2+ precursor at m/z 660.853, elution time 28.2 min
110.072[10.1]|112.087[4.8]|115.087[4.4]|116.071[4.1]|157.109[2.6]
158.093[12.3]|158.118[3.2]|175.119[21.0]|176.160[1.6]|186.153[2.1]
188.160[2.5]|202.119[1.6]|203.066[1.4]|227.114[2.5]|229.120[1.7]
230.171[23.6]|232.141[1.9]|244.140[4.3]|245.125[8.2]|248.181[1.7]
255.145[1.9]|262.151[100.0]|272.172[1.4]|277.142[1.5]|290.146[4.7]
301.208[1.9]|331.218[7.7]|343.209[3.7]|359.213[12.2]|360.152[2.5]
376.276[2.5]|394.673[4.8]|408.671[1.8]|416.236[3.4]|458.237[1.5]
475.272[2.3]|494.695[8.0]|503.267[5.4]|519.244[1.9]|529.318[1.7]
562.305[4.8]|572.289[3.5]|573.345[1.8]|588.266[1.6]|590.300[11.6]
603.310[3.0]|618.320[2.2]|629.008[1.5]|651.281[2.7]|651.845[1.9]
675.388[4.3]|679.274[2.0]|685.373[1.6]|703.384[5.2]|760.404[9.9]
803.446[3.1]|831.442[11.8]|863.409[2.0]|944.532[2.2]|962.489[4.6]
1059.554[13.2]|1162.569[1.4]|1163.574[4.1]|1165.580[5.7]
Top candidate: (tmt)-EGSSIGAIDSR, very strong
PTMs: a TMT 6/10/11-plex tag on the N-terminus
Matched intensity: 75%
Protein match: Citrate synthase, mitochondrial (Cs, Q9CZU6)
Location: 223-233
Taxon: Mus musculus
Residues the ladder does not order: none
Explained peaks: immonium R-NH3 112.087, y1-H2O 157.109, y1-NH3 158.093, y1 175.119, internal-DS 203.066, internal-ID 229.120, cleaved tag 230.171, y2-H2O 244.140, y2-NH3 245.125, y2 262.151, a1 331.218, b1 359.213, y3-NH3 360.152, b2 416.236, a3 475.272, b3 503.267, a4 562.305, b4-H2O 572.289, b4 590.300, y6 618.320, precursor-H2O^2 651.845, a5 675.388, b5-H2O 685.373, b5 703.384, b6 760.404, a7 803.446, b7 831.442, b8 944.532, y10 962.489, b9 1059.554

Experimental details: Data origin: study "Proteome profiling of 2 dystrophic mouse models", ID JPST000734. The sample was sourced from Mus musculus. Sample conditions: strain: C57BL/6 background; material: tibialis anterior muscle; health: mixed: healthy and Duchenne muscular dystrophy models; multiplexed genotypes: wild type, mdx, mdx52 (3 mice each); fraction: IEF fraction 32. Proteins were cut into peptides with trypsin. Spectra from Q Exactive, fragmentation method HCD.